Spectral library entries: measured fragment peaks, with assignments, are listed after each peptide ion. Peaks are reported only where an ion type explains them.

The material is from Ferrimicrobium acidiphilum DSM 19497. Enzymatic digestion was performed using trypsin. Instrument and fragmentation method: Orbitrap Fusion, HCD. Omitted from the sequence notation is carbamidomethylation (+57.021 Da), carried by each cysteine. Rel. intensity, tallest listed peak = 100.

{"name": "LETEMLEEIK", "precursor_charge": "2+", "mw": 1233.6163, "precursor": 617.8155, "mz_array": [992.501, 215.139, 243.134, 762.410, 891.454, 1121.537, 631.369, 518.284, 147.113, 260.196, 503.221, 1103.534, 231.098], "intensity_array": [100, 50, 43, 37, 21, 18, 17, 14, 11, 10, 9, 9, 8], "label": ["y8", "a2", "b2", "y6", "y7", "y9", "y5", "y4", "y1", "y2", "internal EMLE", "y9-H2O", "internal ET"]}
Reliability: 99%

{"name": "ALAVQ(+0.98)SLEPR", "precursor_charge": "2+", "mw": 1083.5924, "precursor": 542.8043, "mz_array": [730.375, 900.480, 272.173, 829.443, 185.129, 157.134, 601.333, 256.167, 143.118, 712.367, 171.114, 514.301, 401.216, 327.241, 255.145, 175.120, 355.236, 229.120], "intensity_array": [100, 94, 72, 54, 53, 52, 50, 42, 16, 11, 10, 8, 8, 8, 7, 6, 5, 4], "label": ["y6", "y8", "y2", "y7", "b2", "a2", "y5", "b3", "internal AV-CO", "y6-H2O", "internal AV", "y4", "y3", "a4", "y2-NH3", "y1", "b4", "internal VQ(+0.98)"]}
Reliability: 99%

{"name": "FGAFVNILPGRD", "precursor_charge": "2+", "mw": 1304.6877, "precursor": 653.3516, "mz_array": [784.434, 444.222, 883.503, 557.308, 276.136, 670.390, 205.098, 423.203, 395.211, 120.081, 375.204], "intensity_array": [100, 85, 69, 66, 36, 32, 17, 16, 16, 12, 9], "label": ["y7", "y4", "y8", "y5", "b3", "y6", "b2", "b4", "a4", "F immonium", "internal GAFV"]}
Reliability: 99%

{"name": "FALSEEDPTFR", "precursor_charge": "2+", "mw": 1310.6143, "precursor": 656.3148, "mz_array": [980.430, 520.288, 219.112, 1093.516, 893.399, 764.358, 191.117, 120.080, 635.314, 201.123, 419.229, 1164.545, 962.419, 332.195, 548.269, 401.220, 173.127, 647.311], "intensity_array": [100, 71, 48, 42, 28, 26, 25, 20, 17, 11, 8, 7, 6, 5, 4, 4, 3, 3], "label": ["y8", "y4", "b2", "y9", "y7", "y6", "a2", "F immonium", "y5", "internal LS", "b4", "y10", "y8-H2O", "b3", "b5", "b4-H2O", "internal LS-CO", "parent-H2O++"]}
Reliability: 99%